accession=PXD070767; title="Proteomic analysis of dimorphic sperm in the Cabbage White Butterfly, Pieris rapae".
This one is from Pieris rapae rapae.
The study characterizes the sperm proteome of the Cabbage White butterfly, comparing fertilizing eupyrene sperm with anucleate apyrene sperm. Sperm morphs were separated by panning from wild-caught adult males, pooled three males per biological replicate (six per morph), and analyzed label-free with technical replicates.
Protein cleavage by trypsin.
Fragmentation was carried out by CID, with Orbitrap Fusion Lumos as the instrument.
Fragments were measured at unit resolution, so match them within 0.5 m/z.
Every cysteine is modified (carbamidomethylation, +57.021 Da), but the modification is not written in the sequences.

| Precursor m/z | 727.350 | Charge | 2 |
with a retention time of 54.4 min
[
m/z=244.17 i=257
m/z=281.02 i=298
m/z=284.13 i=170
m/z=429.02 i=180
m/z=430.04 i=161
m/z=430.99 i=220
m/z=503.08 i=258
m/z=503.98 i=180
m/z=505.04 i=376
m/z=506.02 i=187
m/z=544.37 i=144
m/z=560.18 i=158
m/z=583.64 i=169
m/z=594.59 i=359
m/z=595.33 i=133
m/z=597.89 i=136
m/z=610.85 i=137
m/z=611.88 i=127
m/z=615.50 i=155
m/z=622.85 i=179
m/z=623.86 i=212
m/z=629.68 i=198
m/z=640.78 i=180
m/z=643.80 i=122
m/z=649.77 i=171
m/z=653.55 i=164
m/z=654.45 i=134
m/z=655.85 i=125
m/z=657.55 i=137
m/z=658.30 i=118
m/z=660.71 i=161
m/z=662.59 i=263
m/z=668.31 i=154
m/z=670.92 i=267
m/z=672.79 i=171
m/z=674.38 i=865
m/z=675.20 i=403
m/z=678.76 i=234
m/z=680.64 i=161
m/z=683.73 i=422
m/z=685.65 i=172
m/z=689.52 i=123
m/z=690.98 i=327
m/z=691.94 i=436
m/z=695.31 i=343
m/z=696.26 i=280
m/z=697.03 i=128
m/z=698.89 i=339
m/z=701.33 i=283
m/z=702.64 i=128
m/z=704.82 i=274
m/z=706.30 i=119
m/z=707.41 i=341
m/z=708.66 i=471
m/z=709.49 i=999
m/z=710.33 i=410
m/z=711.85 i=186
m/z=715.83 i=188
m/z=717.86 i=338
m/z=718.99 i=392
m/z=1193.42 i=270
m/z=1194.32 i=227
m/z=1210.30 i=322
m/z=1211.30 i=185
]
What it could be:
- IFEDYQNSNVPK [highly likely, 90%]
Modifications: none; Formula: C65H96N16O22; Bonds covered: 6 of 11; Observed mass: 1452.685 Da; Residues whose order the peaks leave open: E3-D4, Q6-N7, S8-V10, P11-K12
Fragment ions: 505.04 (b4); 717.86 (parent-H2O(2+)); 1210.30 (b10); 1193.42 (y10); 670.92 (y11(2+)); 244.17 (y2); 1194.32 (y10 isotope); 1211.30 (b10 isotope); 668.31 (b5); 544.37 (y5)